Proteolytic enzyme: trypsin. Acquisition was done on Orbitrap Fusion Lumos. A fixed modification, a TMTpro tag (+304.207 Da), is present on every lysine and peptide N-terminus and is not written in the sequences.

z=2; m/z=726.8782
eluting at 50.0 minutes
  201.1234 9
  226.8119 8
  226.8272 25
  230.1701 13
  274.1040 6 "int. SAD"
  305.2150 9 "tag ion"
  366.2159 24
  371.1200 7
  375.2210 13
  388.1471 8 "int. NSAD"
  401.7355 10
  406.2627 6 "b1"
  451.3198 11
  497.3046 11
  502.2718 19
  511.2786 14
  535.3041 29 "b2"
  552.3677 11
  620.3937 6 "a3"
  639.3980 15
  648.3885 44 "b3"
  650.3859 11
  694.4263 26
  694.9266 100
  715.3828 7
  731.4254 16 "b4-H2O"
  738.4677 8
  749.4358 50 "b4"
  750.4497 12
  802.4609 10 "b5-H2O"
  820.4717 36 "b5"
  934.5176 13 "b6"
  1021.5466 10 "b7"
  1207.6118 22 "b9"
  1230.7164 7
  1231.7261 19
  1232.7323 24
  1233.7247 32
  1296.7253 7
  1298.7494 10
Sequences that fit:
1. TEITANSADIN [0.99]
PTMs: only the fixed ones
Formula: C54[13C]7H102N14[15N]2O24
Mass error: -0.7 ppm
Bonds covered: 8 of 10
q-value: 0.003
Measured neutral mass: 1451.742 Da
Residues whose order the peaks leave open: A8-D9, I10-N11